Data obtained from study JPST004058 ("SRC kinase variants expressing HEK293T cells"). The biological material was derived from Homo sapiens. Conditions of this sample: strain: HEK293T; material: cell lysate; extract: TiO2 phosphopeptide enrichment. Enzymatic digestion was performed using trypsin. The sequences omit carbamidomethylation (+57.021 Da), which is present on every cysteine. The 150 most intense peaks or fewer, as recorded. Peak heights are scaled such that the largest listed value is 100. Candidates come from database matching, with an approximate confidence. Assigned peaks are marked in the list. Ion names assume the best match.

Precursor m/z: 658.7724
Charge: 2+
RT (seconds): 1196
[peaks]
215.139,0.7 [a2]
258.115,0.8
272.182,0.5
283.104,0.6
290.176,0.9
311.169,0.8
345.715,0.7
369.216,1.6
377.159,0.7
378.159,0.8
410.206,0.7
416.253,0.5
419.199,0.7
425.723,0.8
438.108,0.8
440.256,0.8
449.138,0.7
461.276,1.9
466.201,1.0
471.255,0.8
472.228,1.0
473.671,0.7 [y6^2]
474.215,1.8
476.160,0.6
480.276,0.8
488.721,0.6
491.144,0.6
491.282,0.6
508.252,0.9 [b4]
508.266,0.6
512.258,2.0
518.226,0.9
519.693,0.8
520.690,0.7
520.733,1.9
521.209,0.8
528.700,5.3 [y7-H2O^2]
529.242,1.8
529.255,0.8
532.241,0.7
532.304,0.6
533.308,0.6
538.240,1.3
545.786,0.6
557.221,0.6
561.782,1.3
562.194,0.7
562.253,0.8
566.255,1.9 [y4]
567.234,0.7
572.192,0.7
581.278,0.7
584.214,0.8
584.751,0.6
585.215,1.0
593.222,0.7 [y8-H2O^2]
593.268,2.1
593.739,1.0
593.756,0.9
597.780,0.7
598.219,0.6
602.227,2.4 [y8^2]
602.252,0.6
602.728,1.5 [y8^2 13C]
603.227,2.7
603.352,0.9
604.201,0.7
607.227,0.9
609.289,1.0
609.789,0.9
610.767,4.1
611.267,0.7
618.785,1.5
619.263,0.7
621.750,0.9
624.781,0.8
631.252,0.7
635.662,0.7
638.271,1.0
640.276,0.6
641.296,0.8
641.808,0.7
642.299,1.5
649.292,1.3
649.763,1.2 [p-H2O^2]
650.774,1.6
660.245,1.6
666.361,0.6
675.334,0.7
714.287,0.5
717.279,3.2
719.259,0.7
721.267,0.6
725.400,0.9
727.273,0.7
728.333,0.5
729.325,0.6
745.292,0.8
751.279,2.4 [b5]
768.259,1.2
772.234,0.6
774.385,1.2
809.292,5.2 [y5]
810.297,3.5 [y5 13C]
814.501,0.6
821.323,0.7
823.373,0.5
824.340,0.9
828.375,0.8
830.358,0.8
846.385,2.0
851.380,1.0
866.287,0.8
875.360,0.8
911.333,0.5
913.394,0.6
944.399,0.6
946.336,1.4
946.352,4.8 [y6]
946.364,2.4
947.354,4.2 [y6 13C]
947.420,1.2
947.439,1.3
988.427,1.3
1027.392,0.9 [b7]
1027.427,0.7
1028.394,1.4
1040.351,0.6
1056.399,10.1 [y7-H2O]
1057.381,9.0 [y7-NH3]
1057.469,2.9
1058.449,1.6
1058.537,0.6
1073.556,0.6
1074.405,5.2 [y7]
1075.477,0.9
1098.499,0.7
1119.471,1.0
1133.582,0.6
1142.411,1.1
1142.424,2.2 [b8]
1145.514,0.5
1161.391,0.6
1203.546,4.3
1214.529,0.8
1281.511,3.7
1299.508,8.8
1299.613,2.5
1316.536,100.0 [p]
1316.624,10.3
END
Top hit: IEQHY[Phospho]FEDR
ID confidence: high
Modifications: phosphorylation on Y5
Molecular formula: C55H78N15O21P
Calculated mass: 1315.5234 Da
Precursor error: +5.2 ppm
Backbone bonds with an ion: 7 of 8
Protein match: Metaxin-2 (MTX2, O75431)
Species: Homo sapiens